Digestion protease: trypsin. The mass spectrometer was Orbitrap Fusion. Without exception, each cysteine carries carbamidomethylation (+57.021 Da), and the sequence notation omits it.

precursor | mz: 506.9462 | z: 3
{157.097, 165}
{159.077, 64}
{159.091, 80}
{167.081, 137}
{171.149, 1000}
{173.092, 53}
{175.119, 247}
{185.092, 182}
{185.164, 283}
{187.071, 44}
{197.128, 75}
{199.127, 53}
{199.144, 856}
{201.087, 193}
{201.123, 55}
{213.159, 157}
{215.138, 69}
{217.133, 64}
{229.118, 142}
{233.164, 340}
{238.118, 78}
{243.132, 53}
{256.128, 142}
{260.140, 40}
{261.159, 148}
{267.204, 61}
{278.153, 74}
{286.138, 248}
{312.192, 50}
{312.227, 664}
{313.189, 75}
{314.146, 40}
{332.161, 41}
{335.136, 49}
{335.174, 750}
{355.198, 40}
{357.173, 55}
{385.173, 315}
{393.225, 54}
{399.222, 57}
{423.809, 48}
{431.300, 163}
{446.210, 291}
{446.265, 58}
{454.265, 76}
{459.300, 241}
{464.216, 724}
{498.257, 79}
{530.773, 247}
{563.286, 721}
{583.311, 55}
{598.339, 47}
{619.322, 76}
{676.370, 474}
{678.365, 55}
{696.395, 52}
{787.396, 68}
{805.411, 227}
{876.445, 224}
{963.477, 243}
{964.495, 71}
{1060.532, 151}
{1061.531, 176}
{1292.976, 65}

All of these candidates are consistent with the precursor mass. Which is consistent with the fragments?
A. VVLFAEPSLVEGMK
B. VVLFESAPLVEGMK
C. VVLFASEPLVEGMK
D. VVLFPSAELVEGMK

D

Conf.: confident, 99%
Labelled peaks: 278.153 -> y2 +MK; 335.174 -> y3 +G; 464.216 -> y4 +E; 563.286 -> y5 +V; 676.370 -> y6 +L; 805.411 -> y7 +E; 876.445 -> y8 +A; 963.477 -> y9 +S; 1060.532 -> y10 +P; 530.773 -> y10 2+; 199.144 -> b2 +VV; 312.227 -> b3 +L; 459.300 -> b4 +F; 260.140 -> y2-H2O; 446.210 -> y4-H2O; 787.396 -> y7-H2O; 171.149 -> a2; 431.300 -> a4; 157.097 -> internal-PS-CO; 159.077 -> internal-SA; 167.081 -> internal-PS-H2O; 173.092 -> internal-AE-CO; 185.092 -> internal-PS; 185.164 -> internal-VL-CO; 187.071 -> internal-EG; 201.087 -> internal-AE; 201.123 -> internal-VE-CO; 213.159 -> internal-VL; 215.138 -> internal-EL-CO; 229.118 -> internal-VE; 233.164 -> internal-LF-CO; 238.118 -> internal-PSA-H2O; 243.132 -> internal-EL; 256.128 -> internal-PSA; 261.159 -> internal-LF; 286.138 -> internal-VEG; 314.146 -> internal-FPS-H2O; 332.161 -> internal-FPS; 385.173 -> internal-PSAE; 399.222 -> internal-LVEG; 498.257 -> internal-PSAEL; 1061.531 -> y10 13C